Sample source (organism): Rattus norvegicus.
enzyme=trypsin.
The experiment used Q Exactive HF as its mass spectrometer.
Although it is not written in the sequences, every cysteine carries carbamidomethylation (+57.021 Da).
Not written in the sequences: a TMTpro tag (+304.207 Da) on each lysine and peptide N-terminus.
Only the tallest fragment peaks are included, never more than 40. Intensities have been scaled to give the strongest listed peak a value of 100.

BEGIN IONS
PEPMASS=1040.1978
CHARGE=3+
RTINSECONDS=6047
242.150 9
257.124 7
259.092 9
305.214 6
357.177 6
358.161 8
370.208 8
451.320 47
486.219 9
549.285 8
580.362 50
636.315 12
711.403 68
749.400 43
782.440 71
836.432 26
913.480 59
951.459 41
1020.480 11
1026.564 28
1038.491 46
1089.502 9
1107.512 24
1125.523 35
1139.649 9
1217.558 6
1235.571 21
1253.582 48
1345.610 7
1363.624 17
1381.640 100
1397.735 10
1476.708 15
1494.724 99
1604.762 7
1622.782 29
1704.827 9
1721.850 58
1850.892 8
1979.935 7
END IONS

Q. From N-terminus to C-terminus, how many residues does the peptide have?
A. It has 22 residues.

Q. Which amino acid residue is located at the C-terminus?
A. Lysine [K].

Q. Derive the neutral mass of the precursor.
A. By the relation M = (m/z − 1.00728) × 3, M is 3117.572 Da.

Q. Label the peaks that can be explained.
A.
m/z 451.32: y1 +K
m/z 580.36: y2 +E
m/z 711.40: y3 +M
m/z 782.44: y4 +A
m/z 913.48: y5 +M
m/z 1026.56: y6 +L
m/z 1139.65: y7 +L
m/z 1397.74: y9 +EE
m/z 549.29: b2 +ED
m/z 636.32: b3 +S
m/z 749.40: b4 +L
m/z 836.43: b5 +S
m/z 951.46: b6 +D
m/z 1038.49: b7 +S
m/z 1125.52: b8 +S
m/z 1253.58: b9 +Q
m/z 1381.64: b10 +Q
m/z 1494.72: b11 +L
m/z 1622.78: b12 +Q
m/z 1721.85: b13 +V
m/z 1850.89: b14 +E
m/z 1979.94: b15 +E
m/z 1020.48: b7-H2O
m/z 1107.51: b8-H2O
m/z 1235.57: b9-H2O
m/z 1363.62: b10-H2O
m/z 1476.71: b11-H2O
m/z 1604.76: b12-H2O
m/z 1704.83: b13-NH3
m/z 242.15: QL internal
m/z 257.12: QQ internal
m/z 259.09: EE internal
m/z 357.18: QVE internal
m/z 358.16: VEE internal
m/z 370.21: QQL internal
m/z 486.22: QVEE internal
m/z 305.21: cleaved tag

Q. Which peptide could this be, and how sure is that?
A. EDSLSDSSQQLQVEELLMAMEK
Conf.: confident, 99%

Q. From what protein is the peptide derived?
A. ELKS/Rab6-interacting/CAST family member 1 (Erc1, Q811U3), residues 794 to 815.

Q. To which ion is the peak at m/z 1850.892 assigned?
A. m/z 1850.892, ion b14, the first 14 residues (EDSLSDSSQQLQVE), charge 1+.